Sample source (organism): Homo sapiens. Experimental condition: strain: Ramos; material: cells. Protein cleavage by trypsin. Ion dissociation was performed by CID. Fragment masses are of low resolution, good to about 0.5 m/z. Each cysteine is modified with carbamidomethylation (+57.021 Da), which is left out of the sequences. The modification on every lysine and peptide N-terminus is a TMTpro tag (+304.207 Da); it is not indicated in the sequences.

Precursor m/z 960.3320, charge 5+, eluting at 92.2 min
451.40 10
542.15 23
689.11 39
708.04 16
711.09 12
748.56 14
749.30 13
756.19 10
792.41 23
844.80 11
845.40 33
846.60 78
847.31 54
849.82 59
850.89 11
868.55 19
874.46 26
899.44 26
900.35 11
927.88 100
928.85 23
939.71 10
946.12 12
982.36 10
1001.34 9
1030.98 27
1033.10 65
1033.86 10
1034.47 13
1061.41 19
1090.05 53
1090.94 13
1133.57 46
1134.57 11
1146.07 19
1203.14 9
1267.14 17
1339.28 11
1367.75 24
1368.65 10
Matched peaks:
451.40: y(1)
748.56: y(8)++
849.82: y(10)++
927.88: y(12)++
1033.10: y(14)++
1061.41: y(15)++
1090.05: y(16)++
1133.57: y(17)++
542.15: b(4)++
847.31: b(10)++
946.12: b(12)++
1146.07: b(16)++
1203.14: b(17)++
1267.14: b(18)++
1339.28: b(20)++
1367.75: b(21)++
Peptide matches:
- ESEKPLQ(deam)TGLPTGLTENQSGGPLGVDSPSAELDKK [50%]
- ESEKPLQTGLPTGLTEN(deam)QSGGPLGVDSPSAELDKK [15%]
Too few site-determining ions to place the modification firmly.
Precursor neutral mass: 4796.624 Da